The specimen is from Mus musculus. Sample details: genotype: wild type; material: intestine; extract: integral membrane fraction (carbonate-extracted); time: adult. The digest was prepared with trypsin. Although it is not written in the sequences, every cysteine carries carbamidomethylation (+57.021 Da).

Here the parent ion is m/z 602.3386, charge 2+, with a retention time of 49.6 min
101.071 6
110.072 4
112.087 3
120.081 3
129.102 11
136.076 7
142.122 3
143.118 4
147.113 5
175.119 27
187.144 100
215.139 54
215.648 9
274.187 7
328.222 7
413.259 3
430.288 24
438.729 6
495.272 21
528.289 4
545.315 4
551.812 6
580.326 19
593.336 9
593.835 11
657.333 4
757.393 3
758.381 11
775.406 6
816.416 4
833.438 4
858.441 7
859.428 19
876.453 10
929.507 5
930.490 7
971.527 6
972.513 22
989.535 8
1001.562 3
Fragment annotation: y1 +R at 175.119 | y2 +V at 274.187 | y3 +R at 430.288 | y4 +D at 545.315 | y6 +TE at 775.406 | y7 +T at 876.453 | y7++ at 438.729 | y8 +L at 989.535 | y8++ at 495.272 | y9++ +I at 551.812 | b2 +TI at 215.139 | b3 +L at 328.222 | b8 at 930.490 | y3-NH3 at 413.259 | y4-NH3 at 528.289 | y5-NH3 at 657.333 | y6-H2O at 757.393 | y6-NH3 at 758.381 | y7-H2O at 858.441 | y7-NH3 at 859.428 | y8-H2O at 971.527 | y8-NH3 at 972.513 | a2 at 187.144 | precursor-H2O++ at 593.336 | imm R-NH3 at 112.087 | precursor-H2O++ isotope at 593.835
Proposed peptide: TILTTEDRVR (confidence 99%)
Chemical formula: C50H90N16O18; Precursor error: +0.6 ppm; Bond coverage: 8 of 9; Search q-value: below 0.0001; Source protein: Flavin-containing monooxygenase 5 (Fmo5, P97872); Location: 487-496; Species: Mus musculus; Neutral mass: 1202.663 Da; Order taken from the database: T5-E6